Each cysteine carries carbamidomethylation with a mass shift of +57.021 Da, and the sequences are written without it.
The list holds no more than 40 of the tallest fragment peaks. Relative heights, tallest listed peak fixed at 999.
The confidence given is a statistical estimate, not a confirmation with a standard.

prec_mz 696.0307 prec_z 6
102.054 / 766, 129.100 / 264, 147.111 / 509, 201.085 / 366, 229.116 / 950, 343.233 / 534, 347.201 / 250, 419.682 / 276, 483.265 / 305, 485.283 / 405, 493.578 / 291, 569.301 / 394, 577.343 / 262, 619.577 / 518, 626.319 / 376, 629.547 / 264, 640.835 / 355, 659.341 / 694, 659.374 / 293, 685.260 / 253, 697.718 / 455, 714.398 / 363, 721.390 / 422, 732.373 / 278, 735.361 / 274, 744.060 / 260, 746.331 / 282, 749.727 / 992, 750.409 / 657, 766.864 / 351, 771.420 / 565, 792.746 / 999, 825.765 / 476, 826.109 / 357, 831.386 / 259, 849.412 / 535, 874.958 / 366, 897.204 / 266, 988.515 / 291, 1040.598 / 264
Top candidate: IDDMLNVSGHLLSTAEVESALVEHEAVAEAAVVGHPHPVK [fairly high, 90%]
Formula: C182H292N50O60S | Explained intensity: 53% | Bond coverage: 13 of 39 | Protein match: Acetyl-coenzyme A synthetase, cytoplasmic (ACSS2, Q9NR19) | Position in protein: 568-607 | Taxon: Homo sapiens | Order not shown by the fragments: I1-D2, D3-E16, S19-L21, E23-A30, P36-H37, P38-V39
Interpreted peaks: 792.746 [y23+++], 749.727 [y22+++], 229.116 [b2], 102.054 [Imm-E], 659.341 [y19+++], 771.420 [y7], 343.233 [y3], 147.111 [y1], 825.765 [y24+++], 485.283 [y9++], 626.319 [y18+++], 201.085 [int AE], 714.398 [y6], 988.515 [y19++], 1040.598 [y10], 129.100 [y1-H2O], 577.343 [y5]

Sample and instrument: Organism of origin: Homo sapiens. Sample conditions: strain: HepaRG; material: differentiated HepaRG cells. Peptides were generated by digestion with trypsin. The instrument was 6550 iFunnel Q-TOF LC/MS.